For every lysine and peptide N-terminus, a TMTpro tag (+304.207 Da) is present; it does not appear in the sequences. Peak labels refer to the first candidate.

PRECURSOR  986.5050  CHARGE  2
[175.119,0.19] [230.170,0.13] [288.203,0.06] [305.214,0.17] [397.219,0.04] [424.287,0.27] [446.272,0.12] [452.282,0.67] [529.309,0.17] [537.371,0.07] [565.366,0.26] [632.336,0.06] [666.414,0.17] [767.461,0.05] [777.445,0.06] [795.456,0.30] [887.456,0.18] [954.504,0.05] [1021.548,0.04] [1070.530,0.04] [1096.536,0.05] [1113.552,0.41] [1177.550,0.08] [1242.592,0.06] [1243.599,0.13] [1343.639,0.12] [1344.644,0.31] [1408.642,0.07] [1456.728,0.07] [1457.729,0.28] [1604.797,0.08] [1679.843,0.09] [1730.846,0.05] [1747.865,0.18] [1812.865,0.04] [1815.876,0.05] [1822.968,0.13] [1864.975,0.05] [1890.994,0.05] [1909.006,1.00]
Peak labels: 452.282 b1; 1113.552 y11-CH4SO; 795.456 b4; 424.287 a1; 565.366 b2; 175.119 y1; 887.456 y9-CH4SO; 666.414 b3; 305.214 intact tag; 529.309 y5-CH4SO; 446.272 y4; 1343.639 y13-CH4SO; 1177.550 y11; 1456.728 y14-CH4SO; 537.371 a2; 288.203 y2; 777.445 b4-H2O; 1242.592 y12-CH4SO; 767.461 a4; 954.504 p-CH4SO^2; 1021.548 b6
Rank 1: FITEPEGATEM[+15.9949]GTLR
Reliability: secure
Modifications: oxidation on M11
Chemical formula: C79[13C]7H139N19[15N]2O29S
Matched intensity: 56%
Bond coverage: 8 of 14
Source protein: Cingulin (Cgn, P59242)
Residues: 16-30
Species: Mus musculus
Residues whose order the peaks leave open: P5-E6, G7-M11, G12-T13

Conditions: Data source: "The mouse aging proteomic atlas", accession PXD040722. Sampled organism(s): Mus musculus. The sample: strain: C57BL/6J; genotype: wild type; mixed in run: ages 6, 15, 24 and 30 months. The proteins had been digested by trypsin. MS used: Orbitrap Fusion Lumos.